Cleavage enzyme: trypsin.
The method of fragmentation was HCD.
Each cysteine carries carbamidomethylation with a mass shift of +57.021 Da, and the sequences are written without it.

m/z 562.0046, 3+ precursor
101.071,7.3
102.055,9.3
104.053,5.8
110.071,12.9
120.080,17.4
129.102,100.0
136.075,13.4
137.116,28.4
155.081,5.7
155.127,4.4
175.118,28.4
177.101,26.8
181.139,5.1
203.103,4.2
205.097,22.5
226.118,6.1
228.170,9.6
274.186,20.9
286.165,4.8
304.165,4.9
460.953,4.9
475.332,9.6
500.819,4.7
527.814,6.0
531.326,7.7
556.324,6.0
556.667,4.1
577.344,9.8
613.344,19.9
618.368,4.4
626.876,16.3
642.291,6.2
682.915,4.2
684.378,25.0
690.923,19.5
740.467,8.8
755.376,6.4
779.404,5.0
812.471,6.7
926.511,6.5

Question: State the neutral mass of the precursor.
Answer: 1682.992 Da, the result of (m/z minus 1.00728) times 3.

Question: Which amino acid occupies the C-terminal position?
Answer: Arginine, i.e. R.

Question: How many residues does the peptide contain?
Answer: The peptide is 14 residues long.

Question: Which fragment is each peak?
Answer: 175.12 = y1; 177.10 = a2; 684.38 = y5; 205.10 = b2; 613.34 = y4; 690.92 = y11^2; 120.08 = immonium F; 626.88 = y10^2; 136.08 = immonium Y; 577.34 = y9^2; 228.17 = int(VK); 740.47 = y12^2; 531.33 = b5; 812.47 = y6; 926.51 = y7; 527.81 = y8^2; 556.32 = precursor-NH3^3; 460.95 = y11^3; 304.17 = b3; 500.82 = b9^2; 618.37 = y10-NH3^2

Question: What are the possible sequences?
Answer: GFVKVVKNKAYFKR, probability 99%